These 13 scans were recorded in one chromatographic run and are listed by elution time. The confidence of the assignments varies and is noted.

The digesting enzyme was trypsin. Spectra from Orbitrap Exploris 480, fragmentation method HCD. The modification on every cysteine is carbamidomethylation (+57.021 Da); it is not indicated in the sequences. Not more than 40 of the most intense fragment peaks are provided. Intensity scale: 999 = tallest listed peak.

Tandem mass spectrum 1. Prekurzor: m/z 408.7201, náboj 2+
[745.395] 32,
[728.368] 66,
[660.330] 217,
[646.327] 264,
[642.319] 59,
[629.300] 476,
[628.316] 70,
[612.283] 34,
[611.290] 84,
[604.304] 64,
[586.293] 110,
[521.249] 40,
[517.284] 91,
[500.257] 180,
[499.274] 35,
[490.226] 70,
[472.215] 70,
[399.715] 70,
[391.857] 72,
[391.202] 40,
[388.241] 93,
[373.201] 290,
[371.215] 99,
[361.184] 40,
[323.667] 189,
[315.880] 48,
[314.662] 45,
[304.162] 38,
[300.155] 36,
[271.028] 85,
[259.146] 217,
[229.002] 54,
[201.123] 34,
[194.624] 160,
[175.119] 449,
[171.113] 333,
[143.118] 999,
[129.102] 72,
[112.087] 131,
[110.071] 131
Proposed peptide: AVEEGRR - 98%
Labelled peaks: 175.119 -> y1+, 388.241 -> y3+, 517.284 -> y4+, 259.146 -> y4++, 646.327 -> y5+, 323.667 -> y5++, 745.395 -> y6+, 373.201 -> y6++, 171.113 -> b2+, 300.155 -> b3+, 642.319 -> b6+, 371.215 -> y3-NH3+, 499.274 -> y4-H2O+, 500.257 -> y4-NH3+, 628.316 -> y5-H2O+, 629.300 -> y5-NH3+, 314.662 -> y5-H2O++, 728.368 -> y6-NH3+, 143.118 -> a2+, 399.715 -> p-H2O++, 472.215 -> internal EEGR, 112.087 -> R-NH3 immonium

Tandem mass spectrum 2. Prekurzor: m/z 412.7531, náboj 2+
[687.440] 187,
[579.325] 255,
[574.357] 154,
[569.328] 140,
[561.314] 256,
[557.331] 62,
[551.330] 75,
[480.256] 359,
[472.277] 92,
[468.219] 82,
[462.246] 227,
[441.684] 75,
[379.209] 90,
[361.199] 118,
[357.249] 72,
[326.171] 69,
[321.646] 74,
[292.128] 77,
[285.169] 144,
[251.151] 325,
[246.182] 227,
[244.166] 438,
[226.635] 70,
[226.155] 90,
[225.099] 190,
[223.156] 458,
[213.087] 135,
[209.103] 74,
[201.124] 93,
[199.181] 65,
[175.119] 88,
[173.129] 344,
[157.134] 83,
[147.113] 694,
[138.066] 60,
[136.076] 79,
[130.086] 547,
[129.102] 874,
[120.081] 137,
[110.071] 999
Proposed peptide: HIQTVVK - 99%
Labelled peaks: 147.113 -> y1+, 246.182 -> y2+, 574.357 -> y5+, 687.440 -> y6+, 251.151 -> b2+, 379.209 -> b3+, 480.256 -> b4+, 579.325 -> b5+, 129.102 -> y1-H2O+, 130.086 -> y1-NH3+, 557.331 -> y5-NH3+, 361.199 -> b3-H2O+, 462.246 -> b4-H2O+, 561.314 -> b5-H2O+, 223.156 -> a2+, 551.330 -> a5+, 173.129 -> internal TV-CO, 201.124 -> internal TV, 110.071 -> H immonium

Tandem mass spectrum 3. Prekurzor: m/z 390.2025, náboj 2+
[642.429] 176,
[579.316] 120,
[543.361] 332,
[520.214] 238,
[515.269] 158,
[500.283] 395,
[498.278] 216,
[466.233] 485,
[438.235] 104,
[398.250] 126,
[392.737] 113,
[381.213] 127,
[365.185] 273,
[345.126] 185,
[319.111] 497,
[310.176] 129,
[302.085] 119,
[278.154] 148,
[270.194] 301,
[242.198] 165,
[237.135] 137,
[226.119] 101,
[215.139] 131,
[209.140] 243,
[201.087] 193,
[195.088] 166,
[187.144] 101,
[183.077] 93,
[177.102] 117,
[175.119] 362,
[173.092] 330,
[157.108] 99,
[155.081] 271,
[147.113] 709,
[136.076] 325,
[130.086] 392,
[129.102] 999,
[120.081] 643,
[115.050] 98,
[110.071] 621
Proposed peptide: EALTSMK - 99%
Labelled peaks: 147.113 -> y1+, 278.154 -> y2+, 365.185 -> y3+, 466.233 -> y4+, 579.316 -> y5+, 201.087 -> b2+, 129.102 -> y1-H2O+, 130.086 -> y1-NH3+, 183.077 -> b2-H2O+, 173.092 -> a2+

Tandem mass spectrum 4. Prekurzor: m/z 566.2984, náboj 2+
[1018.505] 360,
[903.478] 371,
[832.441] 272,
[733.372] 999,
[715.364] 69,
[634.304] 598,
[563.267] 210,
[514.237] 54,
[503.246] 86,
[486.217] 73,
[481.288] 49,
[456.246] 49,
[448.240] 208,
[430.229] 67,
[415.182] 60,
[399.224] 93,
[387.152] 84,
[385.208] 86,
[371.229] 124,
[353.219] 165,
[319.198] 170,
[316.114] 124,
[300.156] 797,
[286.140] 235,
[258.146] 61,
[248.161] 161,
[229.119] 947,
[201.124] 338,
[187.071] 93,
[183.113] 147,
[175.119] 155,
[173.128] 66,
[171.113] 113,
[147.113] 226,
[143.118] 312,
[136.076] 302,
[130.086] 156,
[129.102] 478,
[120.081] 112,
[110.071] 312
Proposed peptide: IDAVVADEATK - 99%
Labelled peaks: 147.113 -> y1+, 248.161 -> y2+, 319.198 -> y3+, 448.240 -> y4+, 563.267 -> y5+, 634.304 -> y6+, 733.372 -> y7+, 832.441 -> y8+, 903.478 -> y9+, 1018.505 -> y10+, 229.119 -> b2+, 300.156 -> b3+, 399.224 -> b4+, 129.102 -> y1-H2O+, 130.086 -> y1-NH3+, 430.229 -> y4-H2O+, 715.364 -> y7-H2O+, 201.124 -> a2+, 371.229 -> a4+, 143.118 -> internal AV-CO, 171.113 -> internal AV, 187.071 -> internal DA, 286.140 -> internal DAV, 316.114 -> internal ADE, 385.208 -> internal DAVV, 387.152 -> internal ADEA, 415.182 -> internal VADE

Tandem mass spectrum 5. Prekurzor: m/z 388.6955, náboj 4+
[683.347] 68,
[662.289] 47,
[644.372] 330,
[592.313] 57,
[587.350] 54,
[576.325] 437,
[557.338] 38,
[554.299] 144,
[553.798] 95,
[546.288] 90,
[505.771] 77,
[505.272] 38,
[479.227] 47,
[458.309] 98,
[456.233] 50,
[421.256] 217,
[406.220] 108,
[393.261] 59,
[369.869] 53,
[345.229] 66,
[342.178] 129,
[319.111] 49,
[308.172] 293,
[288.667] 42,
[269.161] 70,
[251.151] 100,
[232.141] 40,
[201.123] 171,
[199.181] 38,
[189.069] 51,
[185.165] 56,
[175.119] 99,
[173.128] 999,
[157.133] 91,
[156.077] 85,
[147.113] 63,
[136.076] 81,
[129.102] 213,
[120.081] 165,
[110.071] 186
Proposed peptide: GM(+15.99)HVTVDIHEEIR - 90%
Labelled peaks: 175.119 -> y1+, 546.288 -> y4+, 683.347 -> y5+, 342.178 -> y5++, 456.233 -> y7++, 505.771 -> y8++, 110.071 -> H immonium

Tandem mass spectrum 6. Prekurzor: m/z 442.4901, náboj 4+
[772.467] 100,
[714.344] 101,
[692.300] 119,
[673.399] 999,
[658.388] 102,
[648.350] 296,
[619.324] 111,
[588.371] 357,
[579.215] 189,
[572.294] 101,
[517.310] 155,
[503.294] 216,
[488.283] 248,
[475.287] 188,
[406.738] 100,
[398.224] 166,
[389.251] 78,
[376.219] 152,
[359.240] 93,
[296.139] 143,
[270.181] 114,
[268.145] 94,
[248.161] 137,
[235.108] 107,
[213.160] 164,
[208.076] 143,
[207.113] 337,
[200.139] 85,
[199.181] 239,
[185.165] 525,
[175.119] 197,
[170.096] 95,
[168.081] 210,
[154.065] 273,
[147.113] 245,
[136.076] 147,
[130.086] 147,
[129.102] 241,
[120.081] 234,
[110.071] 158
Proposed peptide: LLISSNAHVIM(+15.99)PYHR - 60%
Labelled peaks: 175.119 -> y1+, 572.294 -> y4+, 714.344 -> y12++, 199.181 -> a2+, 110.071 -> H immonium, 136.076 -> Y immonium

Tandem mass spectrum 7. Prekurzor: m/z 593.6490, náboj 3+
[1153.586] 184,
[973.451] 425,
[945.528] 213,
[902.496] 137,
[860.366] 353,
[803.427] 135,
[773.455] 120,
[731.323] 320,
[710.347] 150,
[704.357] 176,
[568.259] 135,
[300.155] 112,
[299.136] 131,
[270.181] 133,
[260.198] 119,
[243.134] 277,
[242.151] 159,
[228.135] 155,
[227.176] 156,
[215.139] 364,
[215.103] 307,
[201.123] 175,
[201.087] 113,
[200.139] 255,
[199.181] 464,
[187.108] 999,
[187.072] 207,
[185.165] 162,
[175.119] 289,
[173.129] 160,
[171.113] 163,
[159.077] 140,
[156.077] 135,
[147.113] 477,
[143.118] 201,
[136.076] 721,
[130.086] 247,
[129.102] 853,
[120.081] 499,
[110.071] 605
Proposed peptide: GELQVVGATTIDEYRK - 90%
Labelled peaks: 147.113 -> y1+, 710.347 -> y5+, 1153.586 -> y10+, 187.072 -> b2+, 300.155 -> b3+, 129.102 -> y1-H2O+, 130.086 -> y1-NH3+, 159.077 -> a2+, 228.135 -> internal VGA, 136.076 -> Y immonium

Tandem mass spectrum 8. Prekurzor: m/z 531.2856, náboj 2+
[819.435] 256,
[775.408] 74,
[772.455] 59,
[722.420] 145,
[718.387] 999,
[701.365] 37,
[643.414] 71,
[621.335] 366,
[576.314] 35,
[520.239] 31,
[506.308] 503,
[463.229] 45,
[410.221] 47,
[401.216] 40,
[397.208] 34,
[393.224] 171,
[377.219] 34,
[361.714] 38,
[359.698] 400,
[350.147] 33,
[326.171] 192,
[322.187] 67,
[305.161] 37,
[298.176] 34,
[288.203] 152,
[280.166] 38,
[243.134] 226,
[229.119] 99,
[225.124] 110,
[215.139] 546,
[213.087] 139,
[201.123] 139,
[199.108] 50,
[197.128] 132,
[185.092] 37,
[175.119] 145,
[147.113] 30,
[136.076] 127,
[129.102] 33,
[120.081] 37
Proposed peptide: ELTPDLAFR - 99%
Labelled peaks: 175.119 -> y1+, 322.187 -> y2+, 393.224 -> y3+, 506.308 -> y4+, 621.335 -> y5+, 718.387 -> y6+, 359.698 -> y6++, 819.435 -> y7+, 410.221 -> y7++, 243.134 -> b2+, 305.161 -> y2-NH3+, 701.365 -> y6-NH3+, 401.216 -> y7-H2O++, 225.124 -> b2-H2O+, 326.171 -> b3-H2O+, 215.139 -> a2+, 185.092 -> internal PD-CO, 199.108 -> internal TP, 201.123 -> internal DL-CO, 213.087 -> internal PD, 229.119 -> internal DL, 397.208 -> internal PDLA, 120.081 -> F immonium

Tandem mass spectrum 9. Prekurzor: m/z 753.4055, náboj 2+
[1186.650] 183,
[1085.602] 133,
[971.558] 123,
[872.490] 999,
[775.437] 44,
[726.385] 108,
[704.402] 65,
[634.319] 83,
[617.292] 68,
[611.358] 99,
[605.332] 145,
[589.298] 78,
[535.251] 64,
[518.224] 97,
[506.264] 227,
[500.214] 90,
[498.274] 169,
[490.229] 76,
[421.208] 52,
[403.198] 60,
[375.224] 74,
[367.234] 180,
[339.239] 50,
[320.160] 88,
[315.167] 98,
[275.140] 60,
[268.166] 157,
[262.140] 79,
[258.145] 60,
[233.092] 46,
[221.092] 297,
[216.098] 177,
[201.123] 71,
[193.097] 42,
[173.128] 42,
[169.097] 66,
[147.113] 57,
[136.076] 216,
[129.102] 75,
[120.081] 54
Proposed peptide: YGVTNVPAVVMLDK - 99%
Labelled peaks: 147.113 -> y1+, 262.140 -> y2+, 375.224 -> y3+, 506.264 -> y4+, 605.332 -> y5+, 704.402 -> y6+, 775.437 -> y7+, 872.490 -> y8+, 971.558 -> y9+, 1085.602 -> y10+, 1186.650 -> y11+, 221.092 -> b2+, 320.160 -> b3+, 421.208 -> b4+, 535.251 -> b5+, 634.319 -> b6+, 129.102 -> y1-H2O+, 403.198 -> b4-H2O+, 518.224 -> b5-NH3+, 617.292 -> b6-NH3+, 193.097 -> a2+, 169.097 -> internal PA, 173.128 -> internal VT-CO, 201.123 -> internal VT, 216.098 -> internal TN, 258.145 -> internal GVT, 268.166 -> internal VPA, 315.167 -> internal VTN, 367.234 -> internal VPAV, 498.274 -> internal PAVVM, 611.358 -> internal PAVVML, 136.076 -> Y immonium

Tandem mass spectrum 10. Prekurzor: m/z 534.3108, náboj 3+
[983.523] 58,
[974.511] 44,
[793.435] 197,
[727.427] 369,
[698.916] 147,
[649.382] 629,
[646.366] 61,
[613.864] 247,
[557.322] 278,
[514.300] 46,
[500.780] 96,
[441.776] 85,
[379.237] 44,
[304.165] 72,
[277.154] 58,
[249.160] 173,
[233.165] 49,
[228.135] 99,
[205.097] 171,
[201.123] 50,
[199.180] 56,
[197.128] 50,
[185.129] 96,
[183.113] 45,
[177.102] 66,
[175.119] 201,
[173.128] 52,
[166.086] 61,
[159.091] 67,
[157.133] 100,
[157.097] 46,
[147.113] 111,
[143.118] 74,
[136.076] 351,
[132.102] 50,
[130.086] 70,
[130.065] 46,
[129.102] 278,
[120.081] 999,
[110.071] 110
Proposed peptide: FGVALLNEALELRR - 99%
Labelled peaks: 175.119 -> y1+, 379.237 -> y6++, 500.780 -> y8++, 557.322 -> y9++, 613.864 -> y10++, 649.382 -> y11++, 698.916 -> y12++, 727.427 -> y13++, 205.097 -> b2+, 304.165 -> b3+, 983.523 -> y8-NH3+, 177.102 -> a2+, 129.102 -> internal GV-CO, 157.097 -> internal GV, 157.133 -> internal AL-CO, 185.129 -> internal AL, 228.135 -> internal LN, 120.081 -> F immonium

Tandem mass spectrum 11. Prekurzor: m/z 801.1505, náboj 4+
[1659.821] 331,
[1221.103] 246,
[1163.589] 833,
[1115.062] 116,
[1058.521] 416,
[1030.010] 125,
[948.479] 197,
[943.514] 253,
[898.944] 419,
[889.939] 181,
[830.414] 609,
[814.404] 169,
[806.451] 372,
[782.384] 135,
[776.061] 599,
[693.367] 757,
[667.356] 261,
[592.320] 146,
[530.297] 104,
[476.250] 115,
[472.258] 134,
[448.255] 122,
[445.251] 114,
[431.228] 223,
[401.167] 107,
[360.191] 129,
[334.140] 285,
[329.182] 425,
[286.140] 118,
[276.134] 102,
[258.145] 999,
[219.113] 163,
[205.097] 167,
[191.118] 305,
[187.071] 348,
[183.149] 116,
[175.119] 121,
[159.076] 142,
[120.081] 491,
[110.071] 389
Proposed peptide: SGIAFGEVDPLGYVHPDQFTQHITFGNVR - 99%
Labelled peaks: 175.119 -> y1+, 445.251 -> y4+, 592.320 -> y5+, 693.367 -> y6+, 806.451 -> y7+, 943.514 -> y8+, 472.258 -> y8++, 1659.821 -> y14+, 830.414 -> y14++, 898.944 -> y15++, 948.479 -> y16++, 1030.010 -> y17++, 1058.521 -> y18++, 1115.062 -> y19++, 1163.589 -> y20++, 776.061 -> y20+++, 1221.103 -> y21++, 814.404 -> y21+++, 258.145 -> b3+, 329.182 -> b4+, 476.250 -> b5+, 889.939 -> y15-H2O++, 448.255 -> a5+, 159.076 -> internal GE-CO, 187.071 -> internal GE, 191.118 -> internal AF-CO, 205.097 -> internal FG, 219.113 -> internal AF, 276.134 -> internal QF, 286.140 -> internal GEV, 334.140 -> internal FGE, 401.167 -> internal GEVD, 431.228 -> internal PLGY, 530.297 -> internal PLGYV, 667.356 -> internal PLGYVH, 110.071 -> H immonium, 120.081 -> F immonium

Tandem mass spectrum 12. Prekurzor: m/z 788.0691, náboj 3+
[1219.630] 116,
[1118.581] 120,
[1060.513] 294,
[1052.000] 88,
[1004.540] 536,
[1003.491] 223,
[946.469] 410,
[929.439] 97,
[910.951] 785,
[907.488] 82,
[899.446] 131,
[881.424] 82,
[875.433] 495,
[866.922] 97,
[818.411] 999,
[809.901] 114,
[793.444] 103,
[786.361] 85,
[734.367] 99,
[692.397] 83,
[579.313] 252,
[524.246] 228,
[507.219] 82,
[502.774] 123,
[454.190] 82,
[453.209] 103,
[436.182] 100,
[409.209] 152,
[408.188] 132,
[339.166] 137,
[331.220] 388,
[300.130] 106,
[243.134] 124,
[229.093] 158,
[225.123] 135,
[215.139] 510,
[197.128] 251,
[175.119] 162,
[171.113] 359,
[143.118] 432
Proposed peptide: AVVGDDTAGLMLTNPNTLGIFDK - 99%
Labelled peaks: 409.209 -> y3+, 579.313 -> y5+, 692.397 -> y6+, 793.444 -> y7+, 907.488 -> y8+, 1004.540 -> y9+, 502.774 -> y9++, 1118.581 -> y10+, 1219.630 -> y11+, 171.113 -> b2+, 786.361 -> b9+, 899.446 -> b10+, 143.118 -> a2+

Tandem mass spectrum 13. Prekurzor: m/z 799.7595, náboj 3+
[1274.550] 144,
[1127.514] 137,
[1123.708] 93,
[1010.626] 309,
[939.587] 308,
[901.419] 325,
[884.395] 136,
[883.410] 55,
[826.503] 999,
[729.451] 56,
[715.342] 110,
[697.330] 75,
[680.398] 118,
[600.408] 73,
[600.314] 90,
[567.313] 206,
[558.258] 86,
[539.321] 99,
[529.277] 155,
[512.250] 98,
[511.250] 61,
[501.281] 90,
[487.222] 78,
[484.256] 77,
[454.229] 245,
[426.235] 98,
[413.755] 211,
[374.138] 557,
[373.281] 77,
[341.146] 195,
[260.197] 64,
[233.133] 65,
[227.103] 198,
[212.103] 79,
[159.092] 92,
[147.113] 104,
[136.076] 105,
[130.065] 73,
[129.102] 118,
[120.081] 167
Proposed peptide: FGPNIADWPEM(+15.99)IALPENILLK - 99%
Labelled peaks: 147.113 -> y1+, 260.197 -> y2+, 373.281 -> y3+, 600.408 -> y5+, 729.451 -> y6+, 826.503 -> y7+, 413.755 -> y7++, 939.587 -> y8+, 1010.626 -> y9+, 1123.708 -> y10+, 529.277 -> b5+, 600.314 -> b6+, 715.342 -> b7+, 901.419 -> b8+, 1127.514 -> b10+, 1274.550 -> b11+, 129.102 -> y1-H2O+, 512.250 -> b5-NH3+, 697.330 -> b7-H2O+, 883.410 -> b8-H2O+, 884.395 -> b8-NH3+, 501.281 -> a5+, 212.103 -> internal PN, 227.103 -> internal PE, 341.146 -> internal PEN, 374.138 -> internal PEM(+15.99), 454.229 -> internal LPEN, 487.222 -> internal PEM(+15.99)I, 511.250 -> internal PNIAD, 558.258 -> internal PEM(+15.99)IA, 567.313 -> internal PENIL, 680.398 -> internal PENILL, 120.081 -> F immonium, 159.092 -> W immonium